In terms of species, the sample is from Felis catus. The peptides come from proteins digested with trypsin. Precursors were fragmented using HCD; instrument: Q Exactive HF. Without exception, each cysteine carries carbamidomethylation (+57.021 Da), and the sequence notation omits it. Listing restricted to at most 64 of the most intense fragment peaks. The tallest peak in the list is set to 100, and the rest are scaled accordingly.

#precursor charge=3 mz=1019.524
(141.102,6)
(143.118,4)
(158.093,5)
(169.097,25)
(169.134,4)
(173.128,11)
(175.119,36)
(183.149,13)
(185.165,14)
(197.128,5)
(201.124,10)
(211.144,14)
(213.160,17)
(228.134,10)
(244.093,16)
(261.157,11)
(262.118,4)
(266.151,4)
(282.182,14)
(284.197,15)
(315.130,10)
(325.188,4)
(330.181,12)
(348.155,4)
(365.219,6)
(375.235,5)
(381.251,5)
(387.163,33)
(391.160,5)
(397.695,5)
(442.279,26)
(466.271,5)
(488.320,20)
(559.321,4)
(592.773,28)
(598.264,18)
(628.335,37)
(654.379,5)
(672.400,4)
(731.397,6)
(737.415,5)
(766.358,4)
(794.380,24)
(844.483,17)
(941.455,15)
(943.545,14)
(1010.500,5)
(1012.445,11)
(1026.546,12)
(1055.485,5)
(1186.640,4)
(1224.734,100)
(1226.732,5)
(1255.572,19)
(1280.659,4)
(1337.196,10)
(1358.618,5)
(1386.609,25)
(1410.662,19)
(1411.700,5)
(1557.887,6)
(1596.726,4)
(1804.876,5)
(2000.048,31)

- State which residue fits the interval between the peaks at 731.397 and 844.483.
  Gap 113.086: leucine or isoleucine (L/I), residue mass 113.084.

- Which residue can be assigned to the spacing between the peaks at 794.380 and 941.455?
  Gap of 147.075 observed, consistent with residue mass 147.068 for phenylalanine (F).

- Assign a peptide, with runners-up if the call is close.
  #1 RDDPNPVFNEAMIFSVPAIVLQDLSLR | 99%

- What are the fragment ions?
  175.119 = y1; 375.235 = y3; 488.320 = y4; 731.397 = y6; 844.483 = y7; 943.545 = y8; 1224.734 = y11; 1557.887 = y14; 387.163 = b3; 598.264 = b5; 348.155 = b6++; 794.380 = b7; 397.695 = b7++; 941.455 = b8; 1055.485 = b9; 592.773 = b10++; 1255.572 = b11; 1386.609 = b12; 158.093 = y1-NH3; 1358.618 = a12; 141.102 = int. PA-CO; 169.097 = int. PA; 169.134 = int. PV-CO; 173.128 = int. LS-CO; 185.165 = int. IV-CO; 197.128 = int. PV; 201.124 = int. LS; 213.160 = int. IV; 244.093 = int. NE; 262.118 = int. FN; 282.182 = int. PAI; 284.197 = int. AIV; 315.130 = int. NEA; 381.251 = int. VPAI; 391.160 = int. FNE